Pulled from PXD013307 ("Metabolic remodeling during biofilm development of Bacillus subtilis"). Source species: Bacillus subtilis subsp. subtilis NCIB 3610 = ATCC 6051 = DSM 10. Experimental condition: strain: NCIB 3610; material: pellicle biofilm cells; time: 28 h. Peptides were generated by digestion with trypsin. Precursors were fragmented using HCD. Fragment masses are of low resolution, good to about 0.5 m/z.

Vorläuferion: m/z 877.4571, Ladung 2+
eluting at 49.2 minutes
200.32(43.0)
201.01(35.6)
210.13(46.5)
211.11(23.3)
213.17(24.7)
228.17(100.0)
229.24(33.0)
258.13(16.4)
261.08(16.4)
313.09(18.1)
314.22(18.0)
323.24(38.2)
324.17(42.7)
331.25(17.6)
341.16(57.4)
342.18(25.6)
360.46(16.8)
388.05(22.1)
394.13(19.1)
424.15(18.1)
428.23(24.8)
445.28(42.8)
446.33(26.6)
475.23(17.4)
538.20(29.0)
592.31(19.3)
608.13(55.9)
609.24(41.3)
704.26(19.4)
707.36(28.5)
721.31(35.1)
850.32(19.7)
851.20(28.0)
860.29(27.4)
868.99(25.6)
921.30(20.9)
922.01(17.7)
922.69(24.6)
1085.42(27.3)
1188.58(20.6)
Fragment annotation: 388.05 -> y3 +QLK, 445.28 -> y4 +G, 608.13 -> y5 +Y, 721.31 -> y6 +I, 850.32 -> y7 +E, 921.30 -> y8 +A, 707.36 -> y12 2+, 228.17 -> b2 +QV, 341.16 -> b3 +L, 428.23 -> y4-NH3, 704.26 -> y6-NH3, 210.13 -> b2-H2O, 323.24 -> b3-H2O, 324.17 -> b3-NH3, 538.20 -> b5-NH3, 313.09 -> a3
Best hit: QVLVDDYAEIYGQLK, 99%
Modifications: none; Intensity explained: 51%; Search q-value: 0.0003; Protein match: Glucose-6-phosphate 3-dehydrogenase (ntdC, O07564); Precursor neutral mass: 1752.900 Da; Order not fixed by the main ion series: Q1-V2, V4-Y7, Q13-K15